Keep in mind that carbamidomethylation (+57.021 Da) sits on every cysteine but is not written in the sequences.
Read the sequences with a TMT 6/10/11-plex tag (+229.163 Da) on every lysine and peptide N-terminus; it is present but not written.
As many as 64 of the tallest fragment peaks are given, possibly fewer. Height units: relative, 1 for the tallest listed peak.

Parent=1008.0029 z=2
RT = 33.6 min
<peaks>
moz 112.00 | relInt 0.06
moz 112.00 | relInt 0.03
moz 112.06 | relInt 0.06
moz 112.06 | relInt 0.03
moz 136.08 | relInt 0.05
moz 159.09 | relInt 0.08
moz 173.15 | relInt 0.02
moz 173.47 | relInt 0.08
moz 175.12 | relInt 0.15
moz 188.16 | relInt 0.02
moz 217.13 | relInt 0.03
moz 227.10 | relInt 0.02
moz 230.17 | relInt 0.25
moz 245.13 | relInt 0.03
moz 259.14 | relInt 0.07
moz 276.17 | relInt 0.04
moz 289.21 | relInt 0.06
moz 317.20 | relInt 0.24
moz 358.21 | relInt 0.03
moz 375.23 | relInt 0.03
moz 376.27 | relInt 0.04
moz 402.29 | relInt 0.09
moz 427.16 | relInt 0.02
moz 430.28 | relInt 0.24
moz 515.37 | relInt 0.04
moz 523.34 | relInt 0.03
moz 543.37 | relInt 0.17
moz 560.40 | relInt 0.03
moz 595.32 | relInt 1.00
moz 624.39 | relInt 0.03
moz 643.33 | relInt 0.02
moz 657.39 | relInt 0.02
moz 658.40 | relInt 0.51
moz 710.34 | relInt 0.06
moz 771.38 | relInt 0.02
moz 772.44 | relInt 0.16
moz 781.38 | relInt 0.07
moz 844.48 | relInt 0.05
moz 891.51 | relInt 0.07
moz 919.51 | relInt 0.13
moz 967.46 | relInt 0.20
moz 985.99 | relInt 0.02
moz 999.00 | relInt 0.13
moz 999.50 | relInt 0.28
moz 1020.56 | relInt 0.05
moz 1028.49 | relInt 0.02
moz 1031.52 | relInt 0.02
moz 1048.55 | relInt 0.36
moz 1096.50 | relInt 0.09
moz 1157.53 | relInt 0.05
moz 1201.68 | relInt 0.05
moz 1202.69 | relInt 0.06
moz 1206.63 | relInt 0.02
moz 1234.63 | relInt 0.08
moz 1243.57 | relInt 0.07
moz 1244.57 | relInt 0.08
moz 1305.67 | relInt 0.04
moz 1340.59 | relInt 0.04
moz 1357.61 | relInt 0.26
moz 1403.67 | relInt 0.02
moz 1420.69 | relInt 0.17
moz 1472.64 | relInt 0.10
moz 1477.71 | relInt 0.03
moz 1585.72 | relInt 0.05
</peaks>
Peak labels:
y1 +R: 175.12
y2 +T: 276.17
y3 +V: 375.23
y5 +GY: 595.32
y6 +D: 710.34
y7 +A: 781.38
y8 +W: 967.46
y9 +E: 1096.50
y10 +F: 1243.57
y11 +N: 1357.61
y12 +D: 1472.64
y13 +L: 1585.72
b1 +S: 317.20
b2 +L: 430.28
b3 +L: 543.37
b4 +D: 658.40
b5 +N: 772.44
b6 +F: 919.51
b7 +E: 1048.55
b8 +W: 1234.63
b9 +A: 1305.67
b10 +D: 1420.69
b11 +G: 1477.71
y2-17: 259.14
y3-17: 358.21
y11-17: 1340.59
b7-17: 1031.52
b10-17: 1403.67
a1: 289.21
a2: 402.29
a3: 515.37
a6: 891.51
a7: 1020.56
a8: 1206.63
precursor-18^2: 999.00
precursor-17^2: 999.50
imm Y: 136.08
imm W: 159.09
intact tag: 230.17
y10 iso1: 1244.57
Candidate: SLLDNFEWADGYVTR
Match probability: 99%
Modifications: only the fixed ones | Precursor mass error: -4.3 ppm | Bond coverage: 14 of 14 | Protein match: beta-glucosidase (CTHT_0070390, G0SHK8) | Position in protein: 428-442 | Species: Chaetomium thermophilum | Order not fixed by the main ion series: none

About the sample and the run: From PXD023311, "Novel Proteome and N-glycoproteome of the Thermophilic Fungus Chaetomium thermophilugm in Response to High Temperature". organism=Thermochaetoides thermophila. Sample details: strain: CGMCC 3.17990; material: mycelium; medium: CCM medium; time: 3 days growth; temperature: 30, 50 and 55 °C mixed in one TMT set; fraction: 3. Protease used: trypsin. Spectra were recorded on Q Exactive Plus using HCD fragmentation.